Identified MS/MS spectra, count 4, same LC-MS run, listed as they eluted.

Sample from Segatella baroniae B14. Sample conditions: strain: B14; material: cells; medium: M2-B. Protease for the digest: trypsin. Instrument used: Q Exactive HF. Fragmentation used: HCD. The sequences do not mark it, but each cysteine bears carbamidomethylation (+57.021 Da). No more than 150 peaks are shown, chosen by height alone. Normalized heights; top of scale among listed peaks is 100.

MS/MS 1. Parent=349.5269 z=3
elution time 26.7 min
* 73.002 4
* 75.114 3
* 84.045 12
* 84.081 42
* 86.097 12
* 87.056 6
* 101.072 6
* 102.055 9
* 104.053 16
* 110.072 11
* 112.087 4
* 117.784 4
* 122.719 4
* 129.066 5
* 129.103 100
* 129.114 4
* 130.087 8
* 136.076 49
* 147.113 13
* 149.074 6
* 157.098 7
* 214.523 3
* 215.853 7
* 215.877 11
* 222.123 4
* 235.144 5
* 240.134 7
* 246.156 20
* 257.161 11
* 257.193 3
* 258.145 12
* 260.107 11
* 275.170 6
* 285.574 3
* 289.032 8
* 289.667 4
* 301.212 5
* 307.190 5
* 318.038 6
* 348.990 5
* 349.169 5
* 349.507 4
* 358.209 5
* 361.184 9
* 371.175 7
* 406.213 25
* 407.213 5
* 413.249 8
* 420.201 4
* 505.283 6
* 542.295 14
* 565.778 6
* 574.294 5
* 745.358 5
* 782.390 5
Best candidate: GVKQEVMQK
Confidence: confident
Calculated mass: 1045.5590 Da
Cleavages seen: 6 of 8
Precursor neutral mass: 1045.559 Da
What each peak is: 147.113 y1, 275.170 y2, 406.213 y3, 505.283 y4, 157.098 b2, 413.249 b4, 542.295 b5, 130.087 y1-NH3, 257.161 y2-H2O, 258.145 y2-NH3, 745.358 y6-NH3, 129.103 a2, 260.107 int(MQ), 84.045 immonium E-H2O, 84.081 immonium K-NH3, 101.072 immonium Q, 102.055 immonium E, 104.053 immonium M, 407.213 y3 isotope

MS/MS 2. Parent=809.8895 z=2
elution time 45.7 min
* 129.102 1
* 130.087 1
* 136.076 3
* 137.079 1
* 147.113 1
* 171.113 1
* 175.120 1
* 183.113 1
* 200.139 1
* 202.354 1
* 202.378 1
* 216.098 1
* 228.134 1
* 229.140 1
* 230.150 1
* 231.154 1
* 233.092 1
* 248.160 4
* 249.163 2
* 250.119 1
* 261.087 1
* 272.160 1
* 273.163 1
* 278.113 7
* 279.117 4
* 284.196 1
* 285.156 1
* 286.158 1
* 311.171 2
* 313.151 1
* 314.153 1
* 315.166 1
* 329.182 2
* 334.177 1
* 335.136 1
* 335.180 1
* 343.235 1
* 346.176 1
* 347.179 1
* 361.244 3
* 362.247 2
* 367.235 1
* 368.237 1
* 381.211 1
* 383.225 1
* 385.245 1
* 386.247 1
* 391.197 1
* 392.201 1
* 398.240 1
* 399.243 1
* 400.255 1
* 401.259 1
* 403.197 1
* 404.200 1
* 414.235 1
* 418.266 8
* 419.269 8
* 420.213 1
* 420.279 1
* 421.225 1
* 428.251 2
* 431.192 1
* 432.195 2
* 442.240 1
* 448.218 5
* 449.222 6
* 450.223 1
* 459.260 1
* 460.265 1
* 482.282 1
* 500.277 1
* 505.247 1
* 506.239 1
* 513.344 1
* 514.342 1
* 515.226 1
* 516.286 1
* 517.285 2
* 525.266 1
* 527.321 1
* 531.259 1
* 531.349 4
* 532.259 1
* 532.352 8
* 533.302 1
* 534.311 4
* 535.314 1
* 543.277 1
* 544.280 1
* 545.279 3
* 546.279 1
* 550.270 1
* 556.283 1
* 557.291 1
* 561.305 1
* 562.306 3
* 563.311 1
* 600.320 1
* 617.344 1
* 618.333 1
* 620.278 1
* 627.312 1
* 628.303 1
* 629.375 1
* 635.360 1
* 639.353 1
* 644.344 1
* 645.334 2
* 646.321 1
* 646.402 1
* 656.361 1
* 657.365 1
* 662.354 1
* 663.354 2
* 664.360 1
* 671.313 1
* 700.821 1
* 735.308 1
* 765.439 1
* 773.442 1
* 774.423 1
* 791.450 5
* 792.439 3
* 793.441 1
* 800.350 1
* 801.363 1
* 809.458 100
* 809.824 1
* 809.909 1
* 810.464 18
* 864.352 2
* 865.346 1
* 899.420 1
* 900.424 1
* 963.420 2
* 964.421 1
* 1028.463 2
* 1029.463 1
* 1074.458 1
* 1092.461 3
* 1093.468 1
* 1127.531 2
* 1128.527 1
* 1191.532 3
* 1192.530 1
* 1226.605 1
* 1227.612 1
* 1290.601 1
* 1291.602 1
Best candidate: ISQVVEVEDNPSM[Oxidation]R
Confidence: fairly confident
Calculated mass: 1617.7668 Da
Cleavages seen: 9 of 13
Precursor neutral mass: 1617.764 Da
What each peak is: 175.120 y1, 506.239 y4, 620.278 y5, 735.308 y6, 864.352 y7, 963.420 y8, 1092.461 y9, 1191.532 y10, 1290.601 y11, 329.182 b3, 428.251 b4, 527.321 b5, 656.361 b6, 442.240 y4-CH4SO, 556.283 y5-CH4SO, 671.313 y6-CH4SO, 800.350 y7-CH4SO, 899.420 y8-CH4SO, 1028.463 y9-CH4SO, 1074.458 y9-H2O, 1127.531 y10-CH4SO, 1226.605 y11-CH4SO, 700.821 y12-H2O^2+, 183.113 b2-H2O, 311.171 b3-H2O, 400.255 a4, 401.259 a4 isotope, 557.291 y5-CH4SO isotope, 900.424 y8-CH4SO isotope, 964.421 y8 isotope, 1029.463 y9-CH4SO isotope, 1093.468 y9 isotope, 1128.527 y10-CH4SO isotope, 1192.530 y10 isotope, 1227.612 y11-CH4SO isotope, 1291.602 y11 isotope

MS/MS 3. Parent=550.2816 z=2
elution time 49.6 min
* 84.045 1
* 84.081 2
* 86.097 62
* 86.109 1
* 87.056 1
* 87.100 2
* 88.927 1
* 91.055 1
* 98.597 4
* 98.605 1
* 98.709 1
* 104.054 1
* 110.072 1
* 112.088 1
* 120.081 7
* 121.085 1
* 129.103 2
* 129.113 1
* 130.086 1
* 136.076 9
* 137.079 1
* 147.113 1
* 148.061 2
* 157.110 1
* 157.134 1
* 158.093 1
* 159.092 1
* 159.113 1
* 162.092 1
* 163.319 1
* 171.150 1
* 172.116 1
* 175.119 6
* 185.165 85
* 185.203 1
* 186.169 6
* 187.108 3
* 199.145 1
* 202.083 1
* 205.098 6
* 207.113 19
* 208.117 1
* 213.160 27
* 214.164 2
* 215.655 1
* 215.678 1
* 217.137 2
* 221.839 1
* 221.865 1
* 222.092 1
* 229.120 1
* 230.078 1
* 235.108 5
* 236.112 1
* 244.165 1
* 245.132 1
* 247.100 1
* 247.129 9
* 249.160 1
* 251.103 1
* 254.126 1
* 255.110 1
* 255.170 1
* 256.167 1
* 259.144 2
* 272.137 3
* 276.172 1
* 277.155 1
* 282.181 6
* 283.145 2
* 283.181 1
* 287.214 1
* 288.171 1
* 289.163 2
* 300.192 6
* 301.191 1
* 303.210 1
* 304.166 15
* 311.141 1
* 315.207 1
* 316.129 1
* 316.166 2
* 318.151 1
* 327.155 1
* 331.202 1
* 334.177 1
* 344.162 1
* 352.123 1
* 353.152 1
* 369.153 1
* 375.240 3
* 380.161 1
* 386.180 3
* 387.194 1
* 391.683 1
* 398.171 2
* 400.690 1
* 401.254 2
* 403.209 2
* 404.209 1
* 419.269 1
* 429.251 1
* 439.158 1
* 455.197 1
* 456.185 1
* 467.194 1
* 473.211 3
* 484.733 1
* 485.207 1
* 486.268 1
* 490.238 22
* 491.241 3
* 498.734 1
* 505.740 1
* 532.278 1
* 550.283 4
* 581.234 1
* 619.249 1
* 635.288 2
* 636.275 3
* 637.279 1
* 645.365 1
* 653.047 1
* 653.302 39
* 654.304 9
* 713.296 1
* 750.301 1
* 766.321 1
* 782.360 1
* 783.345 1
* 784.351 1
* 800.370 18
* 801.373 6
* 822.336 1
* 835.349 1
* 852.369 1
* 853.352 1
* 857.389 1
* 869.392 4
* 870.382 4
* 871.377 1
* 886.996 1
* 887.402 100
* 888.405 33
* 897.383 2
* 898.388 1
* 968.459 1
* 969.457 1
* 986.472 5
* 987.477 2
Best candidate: LVSFYSNNR
Confidence: confident
Calculated mass: 1098.5458 Da
Cleavages seen: 8 of 8
Precursor neutral mass: 1098.549 Da
What each peak is: 175.119 y1, 289.163 y2, 403.209 y3, 490.238 y4, 653.302 y5, 327.155 y5^2+, 800.370 y6, 400.690 y6^2+, 887.402 y7, 986.472 y8, 213.160 b2, 300.192 b3, 157.110 y1-H2O, 158.093 y1-NH3, 272.137 y2-NH3, 386.180 y3-NH3, 473.211 y4-NH3, 635.288 y5-H2O, 636.275 y5-NH3, 318.151 y5-H2O^2+, 782.360 y6-H2O, 783.345 y6-NH3, 391.683 y6-H2O^2+, 869.392 y7-H2O, 870.382 y7-NH3, 968.459 y8-H2O, 484.733 y8-H2O^2+, 282.181 b3-H2O, 429.251 b4-H2O, 185.165 a2, 550.283 precursor^2+, 159.113 int(VS-CO), 187.108 int(VS), 202.083 int(SN), 207.113 int(SF-CO), 235.108 int(SF), 251.103 int(YS), 283.145 int(FY-CO), 311.141 int(FY), 316.166 int(VSF-H2O), 334.177 int(VSF), 380.161 int(SFY-H2O), 398.171 int(SFY), 485.207 int(SFYS), 86.097 immonium L/I, 87.056 immonium N, 112.088 immonium R-NH3, 120.081 immonium F, 129.113 immonium R, 136.076 immonium Y, 87.100 immonium L/I isotope, 121.085 immonium F isotope, 137.079 immonium Y isotope, 186.169 a2 isotope, 208.117 int(SF-CO) isotope, 214.164 b2 isotope, 236.112 int(SF) isotope, 404.209 y3 isotope, 491.241 y4 isotope, 637.279 y5-NH3 isotope, 654.304 y5 isotope, 784.351 y6-NH3 isotope, 801.373 y6 isotope, 888.405 y7 isotope, 969.457 y8-H2O isotope, 987.477 y8 isotope

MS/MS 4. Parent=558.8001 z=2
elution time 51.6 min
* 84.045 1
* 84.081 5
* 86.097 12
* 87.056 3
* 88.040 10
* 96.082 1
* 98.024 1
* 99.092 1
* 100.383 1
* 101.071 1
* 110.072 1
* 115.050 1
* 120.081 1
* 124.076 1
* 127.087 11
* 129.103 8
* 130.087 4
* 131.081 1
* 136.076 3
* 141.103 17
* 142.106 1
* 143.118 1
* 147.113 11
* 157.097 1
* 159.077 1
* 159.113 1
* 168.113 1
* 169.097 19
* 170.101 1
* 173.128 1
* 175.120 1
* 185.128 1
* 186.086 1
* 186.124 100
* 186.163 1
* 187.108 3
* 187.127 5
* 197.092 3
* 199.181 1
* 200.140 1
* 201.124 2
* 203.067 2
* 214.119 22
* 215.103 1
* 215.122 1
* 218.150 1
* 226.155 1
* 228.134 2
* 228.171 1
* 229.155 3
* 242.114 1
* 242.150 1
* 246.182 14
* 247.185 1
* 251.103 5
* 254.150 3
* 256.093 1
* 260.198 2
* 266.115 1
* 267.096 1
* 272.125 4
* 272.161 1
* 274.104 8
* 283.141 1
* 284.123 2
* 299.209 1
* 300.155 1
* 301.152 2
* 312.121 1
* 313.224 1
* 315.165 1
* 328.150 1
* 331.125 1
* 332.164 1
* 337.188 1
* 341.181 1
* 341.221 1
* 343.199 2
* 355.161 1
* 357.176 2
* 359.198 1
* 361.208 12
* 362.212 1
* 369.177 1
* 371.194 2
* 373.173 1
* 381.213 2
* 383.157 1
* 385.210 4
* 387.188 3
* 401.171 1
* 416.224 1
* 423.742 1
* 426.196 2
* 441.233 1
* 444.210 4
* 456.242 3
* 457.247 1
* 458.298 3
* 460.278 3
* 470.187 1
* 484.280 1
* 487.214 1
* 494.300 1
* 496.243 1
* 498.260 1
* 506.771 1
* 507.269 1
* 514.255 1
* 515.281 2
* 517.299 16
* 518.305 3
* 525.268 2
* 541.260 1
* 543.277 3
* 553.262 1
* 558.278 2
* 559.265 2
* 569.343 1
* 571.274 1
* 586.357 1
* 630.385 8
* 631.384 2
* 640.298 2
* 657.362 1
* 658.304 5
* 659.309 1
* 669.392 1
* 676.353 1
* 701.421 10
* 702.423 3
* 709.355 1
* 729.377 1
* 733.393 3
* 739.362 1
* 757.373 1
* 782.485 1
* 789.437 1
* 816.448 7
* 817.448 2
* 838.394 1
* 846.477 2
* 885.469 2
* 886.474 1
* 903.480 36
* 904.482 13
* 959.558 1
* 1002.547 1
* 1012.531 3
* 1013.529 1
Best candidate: NVSDALGVDVK
Confidence: confident
Calculated mass: 1115.5823 Da
Cleavages seen: 10 of 10
Precursor neutral mass: 1115.586 Da
What each peak is: 147.113 y1, 246.182 y2, 361.208 y3, 460.278 y4, 517.299 y5, 630.385 y6, 701.421 y7, 816.448 y8, 903.480 y9, 1002.547 y10, 214.119 b2, 301.152 b3, 487.214 b5, 129.103 y1-H2O, 130.087 y1-NH3, 228.171 y2-H2O, 229.155 y2-NH3, 343.199 y3-H2O, 885.469 y9-H2O, 197.092 b2-NH3, 283.141 b3-H2O, 284.123 b3-NH3, 470.187 b5-NH3, 640.298 b7-NH3, 739.362 b8-NH3, 87.056 a1, 186.124 a2, 157.097 int(GV), 159.113 int(VS-CO), 169.097 int(VS-H2O), 185.128 int(AL), 187.108 int(VS), 203.067 int(SD), 215.103 int(VD), 242.150 int(ALG), 256.093 int(SDA-H2O), 272.125 int(GVD), 274.104 int(SDA), 300.155 int(DAL), 341.221 int(ALGV), 357.176 int(DALG), 371.194 int(GVDV), 373.173 int(VSDA), 385.210 int(LGVD), 387.188 int(SDAL), 84.081 immonium K-NH3, 86.097 immonium L/I, 88.040 immonium D, 170.101 int(VS-H2O) isotope, 187.127 a2 isotope, 215.122 b2 isotope, 247.185 y2 isotope, 362.212 y3 isotope, 518.305 y5 isotope, 631.384 y6 isotope, 702.423 y7 isotope, 817.448 y8 isotope, 886.474 y9-H2O isotope, 904.482 y9 isotope